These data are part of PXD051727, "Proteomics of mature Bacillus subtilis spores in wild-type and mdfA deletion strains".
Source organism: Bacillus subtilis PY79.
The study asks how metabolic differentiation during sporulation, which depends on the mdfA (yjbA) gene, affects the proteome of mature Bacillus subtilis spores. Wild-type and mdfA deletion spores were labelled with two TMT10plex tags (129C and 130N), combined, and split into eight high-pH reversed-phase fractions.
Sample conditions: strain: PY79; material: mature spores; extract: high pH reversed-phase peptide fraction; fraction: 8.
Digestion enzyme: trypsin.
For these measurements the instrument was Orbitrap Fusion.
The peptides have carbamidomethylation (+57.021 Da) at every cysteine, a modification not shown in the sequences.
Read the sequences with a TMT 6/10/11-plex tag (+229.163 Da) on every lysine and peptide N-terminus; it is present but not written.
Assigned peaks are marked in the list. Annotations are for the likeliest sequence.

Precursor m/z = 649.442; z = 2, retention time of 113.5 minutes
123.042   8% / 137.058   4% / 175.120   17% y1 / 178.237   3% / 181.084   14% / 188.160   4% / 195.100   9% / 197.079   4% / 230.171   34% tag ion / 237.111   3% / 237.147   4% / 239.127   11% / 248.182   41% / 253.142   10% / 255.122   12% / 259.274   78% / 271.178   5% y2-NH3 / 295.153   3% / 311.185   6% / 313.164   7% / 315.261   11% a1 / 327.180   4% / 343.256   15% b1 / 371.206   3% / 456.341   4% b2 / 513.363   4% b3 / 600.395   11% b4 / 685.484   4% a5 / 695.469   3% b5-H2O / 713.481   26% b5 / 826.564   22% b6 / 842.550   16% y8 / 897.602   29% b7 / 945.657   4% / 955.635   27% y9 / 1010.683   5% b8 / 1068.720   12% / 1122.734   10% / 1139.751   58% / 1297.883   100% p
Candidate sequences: {"LLGSLLALIR": "99%"}
Modified residues: only the fixed ones
Molecular formula: C58[13C]4H113N14[15N]O14
Matched intensity: 51%
Bond coverage: 9 of 9
Source protein: PhoH-like protein (phoH, P46343)
Residues: 62-71
Observed mass: 1296.869 Da
Order taken from the database: none